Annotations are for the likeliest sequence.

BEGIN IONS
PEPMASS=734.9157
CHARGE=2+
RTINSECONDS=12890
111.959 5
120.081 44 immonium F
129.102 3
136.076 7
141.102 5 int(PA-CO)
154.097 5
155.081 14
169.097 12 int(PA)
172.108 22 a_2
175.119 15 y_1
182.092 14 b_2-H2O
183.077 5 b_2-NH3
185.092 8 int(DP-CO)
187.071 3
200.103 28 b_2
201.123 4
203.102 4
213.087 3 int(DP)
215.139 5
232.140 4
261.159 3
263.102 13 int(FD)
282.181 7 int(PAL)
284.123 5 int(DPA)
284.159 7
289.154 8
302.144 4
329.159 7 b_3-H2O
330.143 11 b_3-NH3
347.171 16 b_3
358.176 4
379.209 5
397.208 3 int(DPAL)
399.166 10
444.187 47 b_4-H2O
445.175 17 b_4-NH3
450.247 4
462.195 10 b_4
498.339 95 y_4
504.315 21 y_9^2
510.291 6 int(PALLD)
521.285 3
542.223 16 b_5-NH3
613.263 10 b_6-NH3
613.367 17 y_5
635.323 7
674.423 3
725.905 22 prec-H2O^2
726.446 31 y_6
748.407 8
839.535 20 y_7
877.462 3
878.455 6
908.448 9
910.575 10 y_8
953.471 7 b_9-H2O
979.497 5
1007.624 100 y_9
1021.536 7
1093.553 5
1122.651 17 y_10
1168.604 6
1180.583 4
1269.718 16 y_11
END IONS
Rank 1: QAFDPALLDPLLR
ID confidence: firm, 99%
Other contenders: none
Calculated mass: 1467.8086 Da

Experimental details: Cleaved with trypsin. Acquired on Q Exactive with HCD.